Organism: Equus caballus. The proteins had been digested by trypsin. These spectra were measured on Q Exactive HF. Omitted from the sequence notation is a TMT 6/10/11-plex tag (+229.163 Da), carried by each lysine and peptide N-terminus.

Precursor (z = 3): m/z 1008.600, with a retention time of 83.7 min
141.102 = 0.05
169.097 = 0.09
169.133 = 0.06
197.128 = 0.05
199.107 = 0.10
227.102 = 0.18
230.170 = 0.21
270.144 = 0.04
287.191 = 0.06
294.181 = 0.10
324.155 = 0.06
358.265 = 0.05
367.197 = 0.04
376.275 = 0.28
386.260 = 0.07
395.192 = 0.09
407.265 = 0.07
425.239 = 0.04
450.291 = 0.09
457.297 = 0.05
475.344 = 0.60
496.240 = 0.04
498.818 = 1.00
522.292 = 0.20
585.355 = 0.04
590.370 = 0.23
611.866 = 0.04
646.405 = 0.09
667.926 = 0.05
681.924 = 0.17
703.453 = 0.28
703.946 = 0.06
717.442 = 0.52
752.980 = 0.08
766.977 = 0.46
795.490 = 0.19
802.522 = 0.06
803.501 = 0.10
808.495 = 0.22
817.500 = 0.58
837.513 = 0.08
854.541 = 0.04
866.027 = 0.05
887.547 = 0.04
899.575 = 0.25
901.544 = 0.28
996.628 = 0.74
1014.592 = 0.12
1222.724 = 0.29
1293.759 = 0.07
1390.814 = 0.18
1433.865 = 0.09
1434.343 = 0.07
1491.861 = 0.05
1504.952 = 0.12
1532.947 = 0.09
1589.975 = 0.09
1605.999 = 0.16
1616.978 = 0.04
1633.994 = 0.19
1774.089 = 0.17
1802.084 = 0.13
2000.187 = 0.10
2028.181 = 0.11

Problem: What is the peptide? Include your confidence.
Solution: GVAGALRPLVQAAVTPAPEPPVLDVK, 0.99

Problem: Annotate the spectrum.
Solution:
- y7^2, 498.818
- y7, 996.628
- y2, 475.344
- b15^2, 817.500
- b13^2, 717.442
- b14^2, 766.977
- y9, 1222.724
- y1, 376.275
- b17^2, 901.544
- y4, 703.453
- y6, 899.575
- y3, 590.370
- b15-H2O^2, 808.495
- tag ion, 230.170
- PPVLD internal, 522.292
- b15, 1633.994
- y11, 1390.814
- PE internal, 227.102
- b12^2, 681.924
- a17, 1774.089
- a15, 1605.999
- b17, 1802.084
- b19^2, 1014.592
- a14, 1504.952
- b19, 2028.181
- TP internal, 199.107
- PPV internal, 294.181
- a19, 2000.187
- PAPE internal, 395.192
- b13, 1433.865
- PA internal, 169.097
- b14, 1532.947
- b11^2, 646.405
- y6^2, 450.291
- b7-NH3, 837.513
- b2, 386.260
- PPVL internal, 407.265
- y10, 1293.759
- PEP internal, 324.155
- PV-CO internal, 169.133
- y5, 802.522
- b1, 287.191
- PV internal, 197.128
- PA-CO internal, 141.102
- b3, 457.297
- a2, 358.265
- y12, 1491.861
- b16^2, 866.027
- b15-NH3, 1616.978
- b7, 854.541
- y9^2, 611.866
- TPAP internal, 367.197
- PVLD internal, 425.239
- TPA internal, 270.144
- b5, 585.355

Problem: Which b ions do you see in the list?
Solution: b1, b2, b3, b5, b7, b11, b12, b13, b14, b15, b16, b17 and b19.

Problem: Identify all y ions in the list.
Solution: y1, y2, y3, y4, y5, y6, y7, y9, y10, y11 and y12.

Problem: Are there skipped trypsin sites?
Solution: No site was missed.

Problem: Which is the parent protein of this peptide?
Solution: Cytochrome b-c1 complex subunit Rieske, mitochondrial (UQCRFS1, F6QGE9), residues 21 to 46.